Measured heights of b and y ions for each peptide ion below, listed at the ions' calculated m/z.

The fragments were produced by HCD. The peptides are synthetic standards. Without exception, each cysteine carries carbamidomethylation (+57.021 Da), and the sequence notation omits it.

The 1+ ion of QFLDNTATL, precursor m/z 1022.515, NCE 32
m/z 233.150 intensidad 10 <y2>
m/z 276.134 intensidad 100 <b2>
m/z 389.218 intensidad 83 <b3>
m/z 504.245 intensidad 36 <b4>
m/z 618.288 intensidad 22 <b5>
m/z 719.336 intensidad 13 <b6>
m/z 790.373 intensidad 11 <b7>
m/z 891.421 intensidad 8 <b8>

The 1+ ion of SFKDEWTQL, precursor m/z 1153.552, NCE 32
m/z 235.108 intensidad 10 <b2>
m/z 260.160 intensidad 11 <y2>
m/z 361.208 intensidad 13 <y3>
m/z 363.203 intensidad 9 <b3>
m/z 478.230 intensidad 76 <b4>
m/z 607.272 intensidad 100 <b5>
m/z 793.352 intensidad 72 <b6>
m/z 894.399 intensidad 51 <b7>
m/z 919.452 intensidad 29 <y7>
m/z 1022.458 intensidad 29 <b8>

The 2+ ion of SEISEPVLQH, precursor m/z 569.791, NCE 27
m/z 156.077 intensidad 9 <y1>
m/z 217.082 intensidad 100 <b2>
m/z 284.135 intensidad 9 <y2>
m/z 297.174 intensidad 3 <y5 2+>
m/z 330.166 intensidad 22 <b3>
m/z 361.695 intensidad 1 <y6 2+>
m/z 397.219 intensidad 16 <y3>
m/z 417.198 intensidad 8 <b4>
m/z 461.753 intensidad 6 <y8 2+>
m/z 496.288 intensidad 3 <y4>
m/z 546.241 intensidad 4 <b5>
m/z 593.341 intensidad 99 <y5>
m/z 722.383 intensidad 15 <y6>
m/z 809.415 intensidad 81 <y7>
m/z 922.499 intensidad 34 <y8>

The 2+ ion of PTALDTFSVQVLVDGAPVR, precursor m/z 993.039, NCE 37
m/z 175.119 intensidad 12 <y1>
m/z 199.108 intensidad 17 <b2>
m/z 270.145 intensidad 31 <b3>
m/z 371.240 intensidad 14 <y3>
m/z 383.229 intensidad 9 <b4>
m/z 442.277 intensidad 3 <y4>
m/z 498.256 intensidad 19 <b5>
m/z 499.299 intensidad 100 <y5>
m/z 599.304 intensidad 5 <b6>
m/z 614.326 intensidad 12 <y6>
m/z 713.394 intensidad 11 <y7>
m/z 746.372 intensidad 1 <b7>
m/z 826.478 intensidad 20 <y8>
m/z 925.547 intensidad 16 <y9>
m/z 1053.605 intensidad 26 <y10>
m/z 1152.674 intensidad 17 <y11>
m/z 1239.706 intensidad 40 <y12>
m/z 1386.774 intensidad 26 <y13>
m/z 1487.822 intensidad 22 <y14>
m/z 1602.849 intensidad 21 <y15>
m/z 1715.933 intensidad 6 <y16>
m/z 1786.970 intensidad 4 <y17>

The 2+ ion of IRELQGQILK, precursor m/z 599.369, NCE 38
m/z 147.113 intensidad 35 <y1>
m/z 260.197 intensidad 25 <y2>
m/z 270.192 intensidad 4 <b2>
m/z 320.692 intensidad 8 <b5 2+>
m/z 349.203 intensidad 11 <b6 2+>
m/z 373.281 intensidad 4 <y3>
m/z 399.235 intensidad 7 <b3>
m/z 413.233 intensidad 7 <b7 2+>
m/z 469.775 intensidad 2 <b8 2+>
m/z 512.319 intensidad 14 <b4>
m/z 558.361 intensidad 3 <y5>
m/z 640.378 intensidad 26 <b5>
m/z 686.420 intensidad 1 <y6>
m/z 697.399 intensidad 25 <b6>
m/z 825.458 intensidad 100 <b7>
m/z 928.546 intensidad 1 <y8>
m/z 938.542 intensidad 36 <b8>
m/z 1051.626 intensidad 10 <b9>

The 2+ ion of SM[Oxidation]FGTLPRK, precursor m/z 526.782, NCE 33
m/z 147.113 intensidad 15 <y1>
m/z 235.075 intensidad 46 <b2>
m/z 303.214 intensidad 1 <y2>
m/z 336.214 intensidad 2 <y6 2+>
m/z 382.143 intensidad 3 <b3>
m/z 400.267 intensidad 24 <y3>
m/z 409.748 intensidad 11 <y7 2+>
m/z 483.266 intensidad 5 <y8 2+>
m/z 513.351 intensidad 11 <y4>
m/z 614.398 intensidad 16 <y5>
m/z 671.420 intensidad 66 <y6>
m/z 818.488 intensidad 100 <y7>

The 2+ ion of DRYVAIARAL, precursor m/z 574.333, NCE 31
m/z 132.102 intensidad 2 <y1>
m/z 203.139 intensidad 4 <y2>
m/z 272.135 intensidad 6 <b2>
m/z 359.240 intensidad 1 <y3>
m/z 395.216 intensidad 1 <b7 2+>
m/z 430.277 intensidad 3 <y4>
m/z 473.267 intensidad 14 <b8 2+>
m/z 508.785 intensidad 5 <b9 2+>
m/z 516.819 intensidad 100 <y9 2+>
m/z 534.267 intensidad 2 <b4>
m/z 543.361 intensidad 4 <y5>
m/z 605.304 intensidad 4 <b5>
m/z 614.398 intensidad 13 <y6>
m/z 713.467 intensidad 7 <y7>
m/z 718.388 intensidad 7 <b6>
m/z 789.425 intensidad 3 <b7>
m/z 876.530 intensidad 13 <y8>

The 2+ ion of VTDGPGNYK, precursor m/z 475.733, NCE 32
m/z 147.113 intensidad 4 <y1>
m/z 201.123 intensidad 32 <b2>
m/z 289.650 intensidad 8 <y5 2+>
m/z 310.176 intensidad 11 <y2>
m/z 424.219 intensidad 8 <y3>
m/z 481.241 intensidad 7 <y4>
m/z 578.293 intensidad 37 <y5>
m/z 635.315 intensidad 97 <y6>
m/z 750.342 intensidad 100 <y7>
m/z 851.389 intensidad 69 <y8>